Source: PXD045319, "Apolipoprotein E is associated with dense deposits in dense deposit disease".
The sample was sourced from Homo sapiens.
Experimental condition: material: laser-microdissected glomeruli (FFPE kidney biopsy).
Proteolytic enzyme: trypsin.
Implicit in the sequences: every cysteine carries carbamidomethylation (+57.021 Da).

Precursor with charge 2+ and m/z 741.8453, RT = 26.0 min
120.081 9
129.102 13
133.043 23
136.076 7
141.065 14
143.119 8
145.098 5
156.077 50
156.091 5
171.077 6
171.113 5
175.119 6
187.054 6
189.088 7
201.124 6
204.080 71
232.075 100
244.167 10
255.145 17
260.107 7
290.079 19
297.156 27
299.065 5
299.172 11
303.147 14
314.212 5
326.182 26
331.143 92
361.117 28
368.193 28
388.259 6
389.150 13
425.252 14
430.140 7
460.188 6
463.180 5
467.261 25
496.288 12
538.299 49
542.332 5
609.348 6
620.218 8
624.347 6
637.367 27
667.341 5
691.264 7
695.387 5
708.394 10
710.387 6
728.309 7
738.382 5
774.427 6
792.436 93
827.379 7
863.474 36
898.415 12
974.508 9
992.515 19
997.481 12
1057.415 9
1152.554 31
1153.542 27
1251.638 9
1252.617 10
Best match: CAVCEAPAQAVAVH (99%)
Modified residues: only the fixed ones
Formula: C61H99N19O20S2
Theoretical neutral mass: 1481.6755 Da
Matched intensity: 75%
Bonds covered: 12 of 13
Protein: Collagen alpha-4(IV) chain (COL4A4, P53420)
Position in protein: 1566-1579
Taxon: Homo sapiens
Residues whose order the peaks leave open: C1-A2
Labelled peaks:
133.043 → a(1)
143.119 → internal AV-CO
156.077 → y(1)
171.113 → internal AV
204.080 → a(2)
232.075 → b(2)
255.145 → y(2)
260.107 → internal VC
290.079 → internal CE
297.156 → internal PAQ
299.172 → internal QAV
303.147 → a(3)
326.182 → y(3)
331.143 → b(3)
361.117 → internal CEA
368.193 → internal APAQ
389.150 → internal VCE
425.252 → y(4)
460.188 → internal AVCE
467.261 → internal PAQAV
496.288 → y(5)
538.299 → internal PAQAVA
620.218 → b(5)
624.347 → y(6)
695.387 → y(7)
792.436 → y(8)
863.474 → y(9)
974.508 → y(10)-H2O
992.515 → y(10)
1152.554 → y(11)